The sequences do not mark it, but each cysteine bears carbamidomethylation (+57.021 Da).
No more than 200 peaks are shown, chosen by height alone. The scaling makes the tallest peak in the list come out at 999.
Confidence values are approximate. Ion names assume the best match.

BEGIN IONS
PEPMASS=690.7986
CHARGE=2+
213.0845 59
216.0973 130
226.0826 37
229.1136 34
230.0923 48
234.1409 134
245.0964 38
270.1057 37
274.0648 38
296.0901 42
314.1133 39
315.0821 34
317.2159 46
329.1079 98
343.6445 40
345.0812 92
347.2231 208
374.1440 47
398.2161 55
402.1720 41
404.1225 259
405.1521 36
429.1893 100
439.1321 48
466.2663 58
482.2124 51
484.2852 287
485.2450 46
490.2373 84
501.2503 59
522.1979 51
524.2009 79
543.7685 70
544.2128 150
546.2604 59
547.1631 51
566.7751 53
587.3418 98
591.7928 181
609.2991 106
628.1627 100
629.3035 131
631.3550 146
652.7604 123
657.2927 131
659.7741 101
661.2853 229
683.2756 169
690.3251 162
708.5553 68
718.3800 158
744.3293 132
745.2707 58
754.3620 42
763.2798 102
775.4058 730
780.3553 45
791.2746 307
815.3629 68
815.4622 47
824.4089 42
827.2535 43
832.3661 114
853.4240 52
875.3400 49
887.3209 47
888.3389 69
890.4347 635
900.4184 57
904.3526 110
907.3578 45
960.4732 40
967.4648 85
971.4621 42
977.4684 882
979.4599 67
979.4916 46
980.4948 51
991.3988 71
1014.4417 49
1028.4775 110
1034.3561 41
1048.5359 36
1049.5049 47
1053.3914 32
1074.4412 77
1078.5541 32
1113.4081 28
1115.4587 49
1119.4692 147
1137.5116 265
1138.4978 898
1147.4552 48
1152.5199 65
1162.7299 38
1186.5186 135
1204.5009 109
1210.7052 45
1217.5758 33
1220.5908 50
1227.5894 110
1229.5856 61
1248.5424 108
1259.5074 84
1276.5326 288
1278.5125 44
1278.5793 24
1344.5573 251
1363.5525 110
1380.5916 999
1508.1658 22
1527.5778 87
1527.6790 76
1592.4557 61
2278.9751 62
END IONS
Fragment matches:
m/z 216.0973: a2
m/z 226.0826: b2-H2O
m/z 234.1409: y2
m/z 347.2231: y3
m/z 398.2161: internal-FHL
m/z 404.1225: b3
m/z 429.1893: internal-GSFH
m/z 466.2663: y4-H2O
m/z 484.2852: y4
m/z 631.3550: y5
m/z 718.3800: y6
m/z 775.4058: y7
m/z 890.4347: y8
m/z 977.4684: y9
m/z 1034.3561: b9
m/z 1119.4692: y10-H2O
m/z 1137.5116: y10
m/z 1147.4552: b10
m/z 1248.5424: y11-H2O
Match: NECSDGSFHLSK
Est. probability: 99%
Competing matches: none in contention
Modified residues: only the fixed ones; Bonds covered: 9 of 11; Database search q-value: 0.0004; Protein: Basement membrane-specific heparan sulfate proteoglycan core protein (Hspg2, Q05793); Location: 904-915; Species: Mus musculus; Neutral mass: 1379.583 Da; Order not shown by the fragments: N1-E2, S11-K12

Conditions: The sample originates from Mus musculus. The study asks how loss of the transmembrane protein TMEM232 causes immotile, malformed sperm and male infertility in mice. Sperm from caudal epididymides of three Tmem232 knockout and three wild-type adult mice were compared by TMT-labelled quantitative proteomics. Protease used: trypsin. Instrument | timsTOF Pro. These are deconvoluted peaks, so an ion of higher charge, the precursor included, can appear at its 1+ m/z.